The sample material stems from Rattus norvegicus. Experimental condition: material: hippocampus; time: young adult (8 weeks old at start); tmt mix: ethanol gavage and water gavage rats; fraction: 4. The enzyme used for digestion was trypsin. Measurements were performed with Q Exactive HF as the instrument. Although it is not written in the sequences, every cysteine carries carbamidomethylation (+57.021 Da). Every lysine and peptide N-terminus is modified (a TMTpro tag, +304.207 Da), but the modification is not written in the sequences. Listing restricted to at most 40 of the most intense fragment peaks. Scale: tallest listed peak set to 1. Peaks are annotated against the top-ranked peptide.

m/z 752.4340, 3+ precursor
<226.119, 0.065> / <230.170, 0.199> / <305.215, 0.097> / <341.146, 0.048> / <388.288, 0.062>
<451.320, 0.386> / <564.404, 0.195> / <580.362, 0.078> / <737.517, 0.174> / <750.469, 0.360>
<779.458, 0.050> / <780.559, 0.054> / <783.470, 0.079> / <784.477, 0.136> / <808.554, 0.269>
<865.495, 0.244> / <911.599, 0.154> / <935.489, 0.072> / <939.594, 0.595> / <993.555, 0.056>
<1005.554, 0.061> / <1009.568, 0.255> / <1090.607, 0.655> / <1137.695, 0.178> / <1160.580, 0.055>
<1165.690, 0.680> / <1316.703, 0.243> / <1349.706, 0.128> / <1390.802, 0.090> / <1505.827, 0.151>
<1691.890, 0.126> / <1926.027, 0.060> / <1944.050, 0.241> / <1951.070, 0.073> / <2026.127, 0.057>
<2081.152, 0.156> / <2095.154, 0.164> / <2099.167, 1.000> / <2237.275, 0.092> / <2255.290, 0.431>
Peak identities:
m/z 451.320: y1+
m/z 564.404: y2+
m/z 750.469: y4+
m/z 865.495: y5+
m/z 993.555: y6+
m/z 1090.607: y7+
m/z 1316.703: y9+
m/z 737.517: b1+
m/z 808.554: b2+
m/z 939.594: b3+
m/z 1165.690: b5+
m/z 1390.802: b7+
m/z 1505.827: b8+
m/z 1691.890: b10+
m/z 780.559: a2+
m/z 911.599: a3+
m/z 1137.695: a5+
m/z 2255.290: precursor+
m/z 226.119: internal PQ
m/z 341.146: internal PQD
m/z 305.215: whole tag
Assignment: KAMPEPQDGELK (almost certain)
PTMs: only the fixed ones
Theoretical neutral mass: 2254.2813 Da
Error: -0.5 ppm
Intensity explained: 63%
From protein: Vesicle amine transport 1-like (Vat1l, M0R3N4)
Location: 59-70
Measured neutral mass: 2254.280 Da